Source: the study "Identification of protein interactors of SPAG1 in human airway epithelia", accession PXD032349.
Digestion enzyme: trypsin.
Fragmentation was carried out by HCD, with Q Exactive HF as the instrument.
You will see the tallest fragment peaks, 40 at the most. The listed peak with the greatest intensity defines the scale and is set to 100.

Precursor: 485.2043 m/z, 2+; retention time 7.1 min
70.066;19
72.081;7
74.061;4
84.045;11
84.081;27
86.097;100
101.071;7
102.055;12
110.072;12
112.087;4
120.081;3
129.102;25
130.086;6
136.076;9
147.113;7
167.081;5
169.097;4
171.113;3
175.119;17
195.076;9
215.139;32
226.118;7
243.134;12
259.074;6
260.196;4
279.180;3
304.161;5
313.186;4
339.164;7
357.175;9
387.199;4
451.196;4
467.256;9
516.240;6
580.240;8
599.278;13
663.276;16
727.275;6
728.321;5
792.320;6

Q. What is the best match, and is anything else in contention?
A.
#1 LEM(ox)EM(ox)ER | very strong

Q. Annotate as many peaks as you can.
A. 86.097: immonium L/I | 215.139: a2 | 175.119: y1 | 663.276: y5-64 | 102.055: immonium E | 243.134: b2 | 84.045: immonium E-18 | 580.240: y4 | 516.240: y4-64 | 792.320: y6-64 | 727.275: y5 | 304.161: y2 | 451.196: y3 | 387.199: y3-64 | 112.087: immonium R-17

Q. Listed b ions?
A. b2.

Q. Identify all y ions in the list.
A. y1, y2, y3, y4 and y5.